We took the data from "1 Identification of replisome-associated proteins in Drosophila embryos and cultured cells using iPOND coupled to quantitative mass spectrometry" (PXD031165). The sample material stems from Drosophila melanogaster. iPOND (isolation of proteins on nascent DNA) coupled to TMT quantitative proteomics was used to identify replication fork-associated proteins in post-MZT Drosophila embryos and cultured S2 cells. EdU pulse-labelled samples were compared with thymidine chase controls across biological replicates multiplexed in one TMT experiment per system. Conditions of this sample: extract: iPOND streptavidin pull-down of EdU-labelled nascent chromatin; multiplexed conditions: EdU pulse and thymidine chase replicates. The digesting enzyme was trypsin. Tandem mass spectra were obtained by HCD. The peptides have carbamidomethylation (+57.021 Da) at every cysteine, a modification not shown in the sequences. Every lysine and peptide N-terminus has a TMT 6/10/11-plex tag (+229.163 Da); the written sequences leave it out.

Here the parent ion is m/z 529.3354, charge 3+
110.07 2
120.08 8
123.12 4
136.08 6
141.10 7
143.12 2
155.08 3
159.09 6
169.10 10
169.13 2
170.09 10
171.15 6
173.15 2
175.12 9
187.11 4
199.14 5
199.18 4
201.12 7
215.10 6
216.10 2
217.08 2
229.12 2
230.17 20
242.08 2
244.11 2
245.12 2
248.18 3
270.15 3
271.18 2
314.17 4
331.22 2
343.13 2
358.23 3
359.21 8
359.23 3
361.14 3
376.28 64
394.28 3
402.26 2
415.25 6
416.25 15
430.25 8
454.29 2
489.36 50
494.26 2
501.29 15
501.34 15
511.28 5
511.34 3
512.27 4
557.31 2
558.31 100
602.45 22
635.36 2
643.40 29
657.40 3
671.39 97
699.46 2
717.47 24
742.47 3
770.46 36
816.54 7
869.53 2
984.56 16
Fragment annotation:
y1 +K: 376.28
y2 +I: 489.36
y3 +L: 602.45
y4 +D: 717.47
y5 +V: 816.54
b1 +E: 359.21
b2 +A: 430.25
b3 +A: 501.29
b4 +G: 558.31
b5 +I: 671.39
b6 +V: 770.46
b7 +V: 869.53
b8 +D: 984.56
y4-H2O: 699.46
a1: 331.22
a2: 402.26
a5: 643.40
a6: 742.47
int. VV-CO: 171.15
int. VD-CO: 187.11
int. VV: 199.14
int. DL-CO: 201.12
int. VD: 215.10
int. DL: 229.12
int. VVD: 314.17
cleaved tag: 230.17
Suggested sequence: EAAGIVVDLIK [0.99]
Chemical formula: C67[13C]8H130N14[15N]2O20
Mass error: -0.8 ppm
Share of listed intensity explained: 77%
Bonds covered: 10 of 10
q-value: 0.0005
Neutral mass: 1584.984 Da